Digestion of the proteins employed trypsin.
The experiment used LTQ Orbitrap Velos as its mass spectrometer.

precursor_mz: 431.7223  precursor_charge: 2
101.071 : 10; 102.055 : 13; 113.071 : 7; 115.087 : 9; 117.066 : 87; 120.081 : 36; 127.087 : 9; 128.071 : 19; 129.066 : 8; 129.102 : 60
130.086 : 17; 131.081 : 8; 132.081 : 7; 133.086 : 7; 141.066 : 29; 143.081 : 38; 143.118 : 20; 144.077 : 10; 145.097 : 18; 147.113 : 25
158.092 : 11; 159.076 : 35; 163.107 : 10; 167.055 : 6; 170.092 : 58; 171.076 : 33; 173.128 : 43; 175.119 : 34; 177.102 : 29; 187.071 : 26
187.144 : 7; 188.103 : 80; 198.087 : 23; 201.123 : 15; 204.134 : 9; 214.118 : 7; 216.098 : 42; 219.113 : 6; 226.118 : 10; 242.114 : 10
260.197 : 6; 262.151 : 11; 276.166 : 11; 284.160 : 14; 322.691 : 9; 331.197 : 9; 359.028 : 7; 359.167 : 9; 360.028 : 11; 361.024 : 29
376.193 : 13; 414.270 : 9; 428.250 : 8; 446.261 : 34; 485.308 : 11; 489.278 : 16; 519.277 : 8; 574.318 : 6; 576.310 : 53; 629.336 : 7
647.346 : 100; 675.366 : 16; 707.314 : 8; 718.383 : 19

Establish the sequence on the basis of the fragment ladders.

From precursor m/z 431.7223 and charge 2+, the neutral mass comes to 861.430 Da.

y series, read from the C-terminus, starting from water plus a proton (19.018):
y1 175.119: +156.101 = R
y2 262.151: +87.032 = S
y3 376.193: +114.042 = N
y4 489.278: +113.085 = L/I
y5 576.310: +87.032 = S
y6 647.346: +71.036 = A
y7 718.383: +71.037 = A
Final y -> MH+: 144.05 = S with the terminal +57.02

Spectrum assigned to [+57.0215]-SAASLNSR (calc. 861.430 Da). The mass differences alone cannot distinguish L from I.

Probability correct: 85%
Annotation: 117.066 -> a1; 158.092 -> y1-NH3; 175.119 -> y1; 188.103 -> a2; 198.087 -> b2-H2O; 216.098 -> b2; 262.151 -> y2; 359.167 -> y3-NH3; 376.193 -> y3; 489.278 -> y4; 576.310 -> y5; 629.336 -> y6-H2O; 647.346 -> y6; 718.383 -> y7